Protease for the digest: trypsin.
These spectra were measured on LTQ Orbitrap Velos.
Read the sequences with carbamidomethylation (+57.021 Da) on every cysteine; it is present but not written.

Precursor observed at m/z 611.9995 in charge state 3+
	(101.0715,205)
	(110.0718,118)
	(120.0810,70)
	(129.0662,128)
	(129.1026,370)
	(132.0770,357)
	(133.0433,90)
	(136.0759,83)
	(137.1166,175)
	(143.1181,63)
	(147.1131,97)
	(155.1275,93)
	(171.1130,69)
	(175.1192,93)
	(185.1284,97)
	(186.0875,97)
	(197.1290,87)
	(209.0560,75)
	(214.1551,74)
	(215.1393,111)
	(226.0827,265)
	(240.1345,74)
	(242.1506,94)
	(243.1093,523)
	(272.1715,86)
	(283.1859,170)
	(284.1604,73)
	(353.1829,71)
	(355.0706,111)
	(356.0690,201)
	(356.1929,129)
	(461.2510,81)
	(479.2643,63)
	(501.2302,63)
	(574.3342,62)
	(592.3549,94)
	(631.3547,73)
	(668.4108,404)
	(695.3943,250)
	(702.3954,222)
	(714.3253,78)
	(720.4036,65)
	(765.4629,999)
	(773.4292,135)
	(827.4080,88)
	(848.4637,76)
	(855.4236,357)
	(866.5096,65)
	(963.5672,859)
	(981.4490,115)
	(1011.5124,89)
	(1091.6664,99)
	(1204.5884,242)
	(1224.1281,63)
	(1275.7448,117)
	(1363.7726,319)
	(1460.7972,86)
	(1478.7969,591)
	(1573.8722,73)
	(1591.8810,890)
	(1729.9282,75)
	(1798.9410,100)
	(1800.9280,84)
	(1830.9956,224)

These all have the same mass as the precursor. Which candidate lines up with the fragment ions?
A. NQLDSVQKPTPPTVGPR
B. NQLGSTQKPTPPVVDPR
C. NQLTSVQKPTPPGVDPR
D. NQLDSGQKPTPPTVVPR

NQLDSGQKPTPPTVVPR, option D.

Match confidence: very high
Annotation: 175.12: y1, 272.17: y2, 668.41: y6, 765.46: y7, 866.51: y8, 963.57: y9, 1091.67: y10, 1363.77: y13, 1478.80: y14, 1591.88: y15, 243.11: b2, 356.19: b3, 1460.80: y14-H2O, 1573.87: y15-H2O, 226.08: b2-NH3, 186.09: int. GQ, 197.13: int. VP, 214.16: int. QL-CO, 242.15: int. QL, 101.07: imm. Q